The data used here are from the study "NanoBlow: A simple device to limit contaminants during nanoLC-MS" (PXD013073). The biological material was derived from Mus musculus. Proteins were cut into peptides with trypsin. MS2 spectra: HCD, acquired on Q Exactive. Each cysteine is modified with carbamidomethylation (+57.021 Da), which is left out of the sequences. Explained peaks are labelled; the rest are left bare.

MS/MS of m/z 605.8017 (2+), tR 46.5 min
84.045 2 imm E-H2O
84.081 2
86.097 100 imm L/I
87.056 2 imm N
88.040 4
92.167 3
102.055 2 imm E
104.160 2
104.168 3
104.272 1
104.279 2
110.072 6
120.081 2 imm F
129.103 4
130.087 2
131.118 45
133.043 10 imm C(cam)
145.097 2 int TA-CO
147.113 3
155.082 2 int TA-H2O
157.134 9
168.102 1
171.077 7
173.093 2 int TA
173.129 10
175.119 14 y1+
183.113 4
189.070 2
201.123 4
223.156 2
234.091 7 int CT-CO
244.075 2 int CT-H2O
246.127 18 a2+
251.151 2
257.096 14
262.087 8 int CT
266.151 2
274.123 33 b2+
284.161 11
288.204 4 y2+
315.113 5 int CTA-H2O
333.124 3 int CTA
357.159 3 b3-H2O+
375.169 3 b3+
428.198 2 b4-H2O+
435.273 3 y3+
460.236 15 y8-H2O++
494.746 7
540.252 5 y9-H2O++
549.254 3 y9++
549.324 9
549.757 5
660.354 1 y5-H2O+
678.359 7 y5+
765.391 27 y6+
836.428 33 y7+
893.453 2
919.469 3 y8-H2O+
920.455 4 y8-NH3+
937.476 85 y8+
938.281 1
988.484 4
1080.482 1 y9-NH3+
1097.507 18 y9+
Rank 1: ICTASENFLR 0.99
Molecular formula: C51H83N15O17S; Calculated mass: 1209.5812 Da; Error: +6.3 ppm; Bonds covered: 8 of 9; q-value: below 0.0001; Protein: Neuronal membrane glycoprotein M6-a (Gpm6a, P35802); Species: Mus musculus